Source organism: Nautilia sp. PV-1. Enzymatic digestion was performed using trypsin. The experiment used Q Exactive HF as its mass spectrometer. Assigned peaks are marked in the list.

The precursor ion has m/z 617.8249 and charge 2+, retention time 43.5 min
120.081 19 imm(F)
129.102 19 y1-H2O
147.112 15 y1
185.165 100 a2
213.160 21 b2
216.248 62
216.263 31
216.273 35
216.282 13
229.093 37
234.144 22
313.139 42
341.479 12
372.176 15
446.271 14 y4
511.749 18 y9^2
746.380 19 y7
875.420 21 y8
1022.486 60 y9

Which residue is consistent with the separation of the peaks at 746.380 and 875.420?
The two peaks differ by 129.040; this matches glutamate (E), residue mass 129.043.

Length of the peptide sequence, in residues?
The peptide is 11 residues long.

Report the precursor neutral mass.
It is 1233.635 Da, since (m/z − 1.00728) × 2 gives that value.

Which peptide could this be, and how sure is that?
IVFEDNAGNKK
Assignment confidence: 0.99
Lower-ranked matches: -

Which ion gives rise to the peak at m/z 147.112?
The m/z 147.112 peak is y1, meaning the last residue (K), charge 1+.